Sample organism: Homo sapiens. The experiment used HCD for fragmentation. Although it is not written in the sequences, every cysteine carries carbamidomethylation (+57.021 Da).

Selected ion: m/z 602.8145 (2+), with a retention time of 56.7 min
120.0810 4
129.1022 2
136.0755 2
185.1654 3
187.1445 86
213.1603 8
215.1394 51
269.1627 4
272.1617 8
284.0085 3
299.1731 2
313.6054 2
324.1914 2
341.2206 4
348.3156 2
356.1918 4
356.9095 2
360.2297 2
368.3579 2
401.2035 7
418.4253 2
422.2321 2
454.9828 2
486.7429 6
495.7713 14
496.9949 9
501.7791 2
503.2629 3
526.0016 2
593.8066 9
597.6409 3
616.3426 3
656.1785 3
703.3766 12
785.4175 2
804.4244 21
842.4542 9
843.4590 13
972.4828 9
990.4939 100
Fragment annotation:
y2	269.1627
y3	356.1918
y4	503.2629
y5	616.3426
y6	703.3766
y7	804.4244
y9	990.4939
b2	215.1394
b3	272.1617
b4	401.2035
y9-H2O	972.4828
y9-H2O 2+	486.7429
a2	187.1445
prec-H2O 2+	593.8066
imm. F	120.0810
Proposed sequence: TLGETSLFSHL
Match confidence: firm
Also possible: none
Mods: none
Monoisotopic mass: 1203.6136 Da
Precursor error: +0.7 ppm
Share of listed intensity explained: 77%
Protein's organism: Homo sapiens
Observed mass: 1203.614 Da